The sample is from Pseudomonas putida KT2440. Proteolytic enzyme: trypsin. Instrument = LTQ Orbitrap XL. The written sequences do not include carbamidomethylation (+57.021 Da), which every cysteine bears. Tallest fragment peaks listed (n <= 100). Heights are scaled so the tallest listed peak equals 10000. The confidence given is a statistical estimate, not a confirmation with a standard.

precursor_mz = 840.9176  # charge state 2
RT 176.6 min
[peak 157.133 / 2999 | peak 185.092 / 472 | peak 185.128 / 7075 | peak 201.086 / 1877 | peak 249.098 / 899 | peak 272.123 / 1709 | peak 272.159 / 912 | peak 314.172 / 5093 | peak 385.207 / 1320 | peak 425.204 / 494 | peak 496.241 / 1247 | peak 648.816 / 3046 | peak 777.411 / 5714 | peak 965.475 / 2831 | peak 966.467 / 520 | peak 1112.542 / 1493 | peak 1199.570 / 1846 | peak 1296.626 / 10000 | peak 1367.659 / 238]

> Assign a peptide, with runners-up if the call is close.
#1 LAEAPSFGMPALAYDK - confident, 99%

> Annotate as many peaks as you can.
157.133 [a2] | 185.092 [PS internal] | 185.128 [b2] | 201.086 [AE internal] | 272.123 [AEA internal] | 314.172 [b3] | 385.207 [b4] | 425.204 [y3] | 496.241 [y4] | 648.816 [y12(2+)] | 777.411 [y7] | 965.475 [y9] | 1112.542 [y10] | 1199.570 [y11] | 1296.626 [y12] | 1367.659 [y13]

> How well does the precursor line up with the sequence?
By calculation the m/z is 840.9187, which means an error of -1.3 ppm.

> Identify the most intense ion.
Peak m/z 1296.626 -> y12: the last 12 residues (PSFGMPALAYDK), charge 1+.